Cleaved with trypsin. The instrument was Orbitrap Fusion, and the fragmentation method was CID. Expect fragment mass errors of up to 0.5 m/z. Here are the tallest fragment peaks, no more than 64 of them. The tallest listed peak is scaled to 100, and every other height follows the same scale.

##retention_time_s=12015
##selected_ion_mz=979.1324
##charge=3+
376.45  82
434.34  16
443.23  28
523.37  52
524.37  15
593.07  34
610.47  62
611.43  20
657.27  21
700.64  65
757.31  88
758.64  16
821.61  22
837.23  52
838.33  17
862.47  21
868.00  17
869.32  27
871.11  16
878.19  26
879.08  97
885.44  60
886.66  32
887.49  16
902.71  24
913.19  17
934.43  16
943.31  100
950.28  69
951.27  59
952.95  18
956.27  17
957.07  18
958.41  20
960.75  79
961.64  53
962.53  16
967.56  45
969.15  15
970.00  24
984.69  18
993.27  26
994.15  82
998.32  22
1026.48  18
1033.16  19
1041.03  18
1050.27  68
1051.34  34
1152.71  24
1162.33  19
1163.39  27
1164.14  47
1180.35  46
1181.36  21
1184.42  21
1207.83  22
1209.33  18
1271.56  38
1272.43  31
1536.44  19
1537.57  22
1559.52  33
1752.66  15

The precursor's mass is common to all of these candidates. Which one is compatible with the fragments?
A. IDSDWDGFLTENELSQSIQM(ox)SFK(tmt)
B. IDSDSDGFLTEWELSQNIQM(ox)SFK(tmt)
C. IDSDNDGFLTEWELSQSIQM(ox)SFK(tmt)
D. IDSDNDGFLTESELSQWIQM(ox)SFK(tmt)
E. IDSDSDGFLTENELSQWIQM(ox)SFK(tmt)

E; IDSDSDGFLTENELSQWIQM(ox)SFK(tmt). Matches among the b and y ions: 7 for A, 16 for B, 8 for C, 14 for D and 22 for E.

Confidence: 99%
Ions assigned: y1 at 376.45, y2 at 523.37, y3 at 610.47, y4 at 757.31, y5 at 885.44, y5²⁺ at 443.23, y6 at 998.32, y7 at 1184.42, y11²⁺ at 821.61, y12²⁺ at 878.19, y13²⁺ at 943.31, y14²⁺ at 993.27, y15²⁺ at 1050.27, y18²⁺ at 1209.33, b8 at 837.23, b9 at 950.28, b11 at 1180.35, b14 at 1536.44, b17²⁺ at 969.15, b20²⁺ at 1163.39, y12-H2O²⁺ at 869.32, y15-H2O²⁺ at 1041.03, b11-H2O at 1162.33, b22-H2O²⁺ at 1271.56, y2 M+1 at 524.37, y3 M+1 at 611.43, b8 M+1 at 838.33, b11 M+1 at 1181.36, b14 M+1 at 1537.57